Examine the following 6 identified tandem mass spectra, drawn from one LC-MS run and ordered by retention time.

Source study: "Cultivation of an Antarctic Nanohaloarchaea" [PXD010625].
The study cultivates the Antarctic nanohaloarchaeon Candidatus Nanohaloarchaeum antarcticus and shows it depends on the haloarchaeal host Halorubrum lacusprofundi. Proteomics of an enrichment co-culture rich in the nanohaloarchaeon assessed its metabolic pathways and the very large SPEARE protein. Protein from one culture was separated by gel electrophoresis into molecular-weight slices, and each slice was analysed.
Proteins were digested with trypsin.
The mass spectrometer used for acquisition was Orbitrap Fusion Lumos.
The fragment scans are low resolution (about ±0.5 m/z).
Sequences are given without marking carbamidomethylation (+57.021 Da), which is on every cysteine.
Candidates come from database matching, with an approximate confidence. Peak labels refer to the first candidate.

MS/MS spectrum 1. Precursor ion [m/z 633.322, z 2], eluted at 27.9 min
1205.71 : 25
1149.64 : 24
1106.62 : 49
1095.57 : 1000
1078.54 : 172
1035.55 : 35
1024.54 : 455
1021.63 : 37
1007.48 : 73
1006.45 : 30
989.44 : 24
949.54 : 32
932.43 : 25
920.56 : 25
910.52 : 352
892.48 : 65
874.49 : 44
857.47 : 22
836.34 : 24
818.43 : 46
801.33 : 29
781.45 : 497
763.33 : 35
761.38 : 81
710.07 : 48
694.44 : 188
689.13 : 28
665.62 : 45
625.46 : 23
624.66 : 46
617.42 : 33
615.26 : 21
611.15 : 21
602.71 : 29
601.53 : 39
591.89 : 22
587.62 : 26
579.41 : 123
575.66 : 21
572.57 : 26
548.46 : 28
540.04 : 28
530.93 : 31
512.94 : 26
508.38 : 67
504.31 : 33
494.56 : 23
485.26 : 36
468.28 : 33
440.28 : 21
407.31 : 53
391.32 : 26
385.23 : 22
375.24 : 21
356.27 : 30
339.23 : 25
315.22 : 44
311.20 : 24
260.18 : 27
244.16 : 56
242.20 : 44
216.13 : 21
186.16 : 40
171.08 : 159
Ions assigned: 260.18 = y2 +IK, 407.31 = y3 +F, 508.38 = y4 +T, 579.41 = y5 +A, 694.44 = y6 +D, 781.45 = y7 +S, 391.32 = y7^2+, 910.52 = y8 +E, 1024.54 = y9 +N, 1095.57 = y10 +A, 171.08 = b2 +AV, 356.27 = b4 +AN, 485.26 = b5 +E, 1006.45 = b10, 892.48 = y8-H2O, 1007.48 = y9-NH3, 1078.54 = y10-NH3, 339.23 = b4-NH3, 468.28 = b5-NH3, 989.44 = b10-NH3
Putative peptide: AVANESDATFIK
Estimated probability: 99%
Elemental formula: C55H88N14O20 | Theoretical neutral mass: 1264.6299 Da | Cleavages seen: 9 of 11 | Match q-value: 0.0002 | Measured neutral mass: 1264.629 Da

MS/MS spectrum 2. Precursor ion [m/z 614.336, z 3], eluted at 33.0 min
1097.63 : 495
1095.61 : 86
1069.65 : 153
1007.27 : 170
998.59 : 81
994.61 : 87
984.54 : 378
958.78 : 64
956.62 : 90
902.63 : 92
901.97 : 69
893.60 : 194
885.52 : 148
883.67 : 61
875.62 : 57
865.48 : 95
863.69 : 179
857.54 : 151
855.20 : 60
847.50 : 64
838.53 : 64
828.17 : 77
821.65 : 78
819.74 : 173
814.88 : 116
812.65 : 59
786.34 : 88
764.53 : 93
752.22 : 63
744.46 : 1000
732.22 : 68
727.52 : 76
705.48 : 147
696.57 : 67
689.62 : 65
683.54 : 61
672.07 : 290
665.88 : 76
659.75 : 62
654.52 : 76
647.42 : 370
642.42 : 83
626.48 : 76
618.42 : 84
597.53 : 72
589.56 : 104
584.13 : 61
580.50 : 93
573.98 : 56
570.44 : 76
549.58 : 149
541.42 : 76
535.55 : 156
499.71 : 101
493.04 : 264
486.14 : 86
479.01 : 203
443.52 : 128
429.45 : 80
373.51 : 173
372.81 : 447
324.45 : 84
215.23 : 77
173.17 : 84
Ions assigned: 647.42 = y5, 324.45 = y5^2+, 744.46 = y6 +P, 372.81 = y6^2+, 857.54 = y7 +I, 429.45 = y7^2+, 956.62 = y8 +V, 479.01 = y8^2+, 173.17 = b2 +GD, 786.34 = b7, 885.52 = b8 +V, 443.52 = b8^2+, 984.54 = b9 +V, 493.04 = b9^2+, 1097.63 = b10 +I, 549.58 = b10^2+, 883.67 = y15-H2O^2+
Putative peptide: GDEKRAEVVIPPFIDR
Estimated probability: 90%
Elemental formula: C82H133N23O25 | Theoretical neutral mass: 1839.9843 Da | Cleavages seen: 6 of 15 | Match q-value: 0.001 | Measured neutral mass: 1839.986 Da

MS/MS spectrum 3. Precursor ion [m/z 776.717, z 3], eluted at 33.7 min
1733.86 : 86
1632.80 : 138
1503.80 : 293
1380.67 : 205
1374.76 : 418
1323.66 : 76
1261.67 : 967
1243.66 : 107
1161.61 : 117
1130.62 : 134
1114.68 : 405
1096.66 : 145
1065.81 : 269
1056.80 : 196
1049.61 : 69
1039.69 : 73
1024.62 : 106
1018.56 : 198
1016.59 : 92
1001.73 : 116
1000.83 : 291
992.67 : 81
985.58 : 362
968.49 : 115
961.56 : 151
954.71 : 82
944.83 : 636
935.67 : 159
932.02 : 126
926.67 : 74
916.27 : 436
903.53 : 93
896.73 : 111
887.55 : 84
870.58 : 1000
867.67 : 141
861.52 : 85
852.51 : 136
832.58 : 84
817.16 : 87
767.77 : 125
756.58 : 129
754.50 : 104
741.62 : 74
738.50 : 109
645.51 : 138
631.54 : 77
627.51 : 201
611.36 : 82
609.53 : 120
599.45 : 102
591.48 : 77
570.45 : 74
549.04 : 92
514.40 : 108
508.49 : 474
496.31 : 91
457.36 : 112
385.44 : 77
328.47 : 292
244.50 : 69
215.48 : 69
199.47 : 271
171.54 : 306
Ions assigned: 508.49 = y4, 645.51 = y5 +H, 870.58 = y7 +PQ, 985.58 = y8 +D, 1114.68 = y9 +E, 1261.67 = y10 +F, 631.54 = y10^2+, 1374.76 = y11 +I, 1503.80 = y12 +E, 1632.80 = y13 +E, 817.16 = y13^2+, 1733.86 = y14 +T, 867.67 = y14^2+, 916.27 = y15^2+ +P, 611.36 = y15^3+, 944.83 = y16^2+ +G, 1065.81 = y18^2+ +EI, 954.71 = b9, 627.51 = y5-H2O, 756.58 = y6-NH3, 852.51 = y7-H2O, 968.49 = y8-NH3, 1096.66 = y9-H2O, 1243.66 = y10-H2O, 935.67 = y16-H2O^2+, 1056.80 = y18-H2O^2+, 1049.61 = b10-H2O, 926.67 = a9, 1039.69 = a10
Putative peptide: VVEIGPTEEIFEDPQHPYTK
Estimated probability: 99%
Elemental formula: C106H158N24O35 | Theoretical neutral mass: 2327.1321 Da | Cleavages seen: 13 of 19 | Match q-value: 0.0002 | Measured neutral mass: 2327.129 Da

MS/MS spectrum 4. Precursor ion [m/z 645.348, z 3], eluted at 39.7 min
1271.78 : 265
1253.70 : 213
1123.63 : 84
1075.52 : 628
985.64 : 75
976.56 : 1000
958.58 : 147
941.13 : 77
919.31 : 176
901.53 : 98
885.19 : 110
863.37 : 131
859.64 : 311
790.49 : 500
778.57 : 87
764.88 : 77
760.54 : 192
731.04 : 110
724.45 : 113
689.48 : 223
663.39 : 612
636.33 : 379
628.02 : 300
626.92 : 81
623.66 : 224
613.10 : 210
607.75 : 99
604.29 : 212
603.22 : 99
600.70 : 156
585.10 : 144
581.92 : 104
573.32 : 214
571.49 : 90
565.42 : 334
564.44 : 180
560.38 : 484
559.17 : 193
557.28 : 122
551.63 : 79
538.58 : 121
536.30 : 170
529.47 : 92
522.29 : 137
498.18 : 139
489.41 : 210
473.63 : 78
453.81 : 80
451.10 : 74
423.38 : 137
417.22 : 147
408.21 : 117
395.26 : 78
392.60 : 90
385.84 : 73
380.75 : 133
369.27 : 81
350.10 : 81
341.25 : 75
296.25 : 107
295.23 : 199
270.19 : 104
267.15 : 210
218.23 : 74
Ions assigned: 218.23 = y2 +AK, 489.41 = y5 +AAE, 560.38 = y6 +A, 689.48 = y7 +E, 790.49 = y8 +T, 976.56 = y10 +GE, 1075.52 = y11 +V, 538.58 = y11^2+, 1271.78 = y13 +PV, 636.33 = y13^2+, 295.23 = b2 +FF, 408.21 = b3 +I, 564.44 = b5 +GV, 663.39 = b6 +V, 760.54 = b7 +P, 859.64 = b8 +V, 623.66 = b12^2+, 901.53 = y9-H2O, 529.47 = y11-H2O^2+, 1253.70 = y13-H2O, 885.19 = y18-H2O^2+, 267.15 = a2, 958.58 = b9 or y10-H2O
Putative peptide: FFIGVVPVVGETEAAAEAK
Estimated probability: 99%
Elemental formula: C90H140N20O27 | Theoretical neutral mass: 1933.0197 Da | Cleavages seen: 12 of 18 | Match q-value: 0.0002 | Measured neutral mass: 1933.022 Da

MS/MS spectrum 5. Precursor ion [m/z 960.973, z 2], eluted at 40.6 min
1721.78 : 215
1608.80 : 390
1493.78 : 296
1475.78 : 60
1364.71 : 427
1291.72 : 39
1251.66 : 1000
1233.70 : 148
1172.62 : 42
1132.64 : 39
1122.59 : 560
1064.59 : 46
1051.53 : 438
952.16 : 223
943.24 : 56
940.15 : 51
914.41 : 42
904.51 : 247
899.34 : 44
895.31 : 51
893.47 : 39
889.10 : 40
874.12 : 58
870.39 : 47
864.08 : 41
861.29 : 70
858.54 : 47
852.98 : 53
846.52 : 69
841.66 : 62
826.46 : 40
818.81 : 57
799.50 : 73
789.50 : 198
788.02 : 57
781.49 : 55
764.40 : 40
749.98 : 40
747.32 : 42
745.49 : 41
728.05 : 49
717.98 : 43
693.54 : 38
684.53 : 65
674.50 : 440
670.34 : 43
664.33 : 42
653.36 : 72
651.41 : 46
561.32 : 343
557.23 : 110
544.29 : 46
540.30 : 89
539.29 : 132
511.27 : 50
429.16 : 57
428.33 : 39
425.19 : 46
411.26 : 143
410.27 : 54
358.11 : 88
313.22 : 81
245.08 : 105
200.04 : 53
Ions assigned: 561.32 = y5, 674.50 = y6 +L, 789.50 = y7 +D, 904.51 = y8 +D, 1051.53 = y9 +F, 1122.59 = y10 +A, 1251.66 = y11 +E, 1364.71 = y12 +I, 1493.78 = y13 +E, 747.32 = y13^2+, 1608.80 = y14 +D, 1721.78 = y15 +L, 200.04 = b2 +QA, 313.22 = b3 +L, 428.33 = b4 +D, 557.23 = b5 +E, 670.34 = b6 +I, 799.50 = b7 +E, 870.39 = b8 +A, 1132.64 = b10 +FD, 544.29 = y5-NH3, 1233.70 = y11-H2O, 1475.78 = y13-H2O, 410.27 = b4-H2O, 411.26 = b4-NH3, 539.29 = b5-H2O, 653.36 = b6-NH3, 781.49 = b7-H2O, 952.16 = p-H2O^2+
Putative peptide: QALDEIEAFDDLPFAAR
Estimated probability: 99%
Elemental formula: C86H129N21O29 | Theoretical neutral mass: 1919.9265 Da | Cleavages seen: 11 of 16 | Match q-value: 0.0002 | Measured neutral mass: 1919.931 Da

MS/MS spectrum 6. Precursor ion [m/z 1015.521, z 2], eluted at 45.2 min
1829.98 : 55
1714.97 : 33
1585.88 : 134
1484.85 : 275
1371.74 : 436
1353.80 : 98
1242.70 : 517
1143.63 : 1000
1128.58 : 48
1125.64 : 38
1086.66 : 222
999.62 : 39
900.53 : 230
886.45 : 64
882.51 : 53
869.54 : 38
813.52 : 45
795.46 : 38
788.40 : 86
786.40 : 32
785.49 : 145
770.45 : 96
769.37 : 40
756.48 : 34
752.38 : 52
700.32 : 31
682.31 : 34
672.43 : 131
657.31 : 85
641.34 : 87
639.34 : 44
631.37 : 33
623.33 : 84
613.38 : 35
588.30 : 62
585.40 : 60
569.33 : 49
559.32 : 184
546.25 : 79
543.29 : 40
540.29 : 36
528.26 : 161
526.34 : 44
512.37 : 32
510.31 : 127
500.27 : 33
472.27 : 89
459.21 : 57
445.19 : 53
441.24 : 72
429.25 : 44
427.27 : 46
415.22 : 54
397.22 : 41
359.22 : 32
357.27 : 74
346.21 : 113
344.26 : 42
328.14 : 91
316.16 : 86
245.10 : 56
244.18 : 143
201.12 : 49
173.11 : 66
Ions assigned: 244.18 = y2 +PK, 357.27 = y3 +L, 472.27 = y4 +D, 559.32 = y5 +S, 672.43 = y6 +L, 785.49 = y7 +L, 900.53 = y8 +D, 1086.66 = y9 +W, 1143.63 = y10 +G, 1714.97 = y15, 1829.98 = y16 +D, 201.12 = b2 +SI, 316.16 = b3 +D, 882.51 = y8-H2O, 1125.64 = y10-H2O, 756.48 = b7-H2O, 869.54 = b8-H2O, 173.11 = a2, 786.40 = y7 iso1
Putative peptide: SIDDTLELGWDLLSDLPK
Estimated probability: 99%
Elemental formula: C91H144N20O32 | Theoretical neutral mass: 2029.0256 Da | Cleavages seen: 11 of 17 | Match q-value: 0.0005 | Measured neutral mass: 2029.027 Da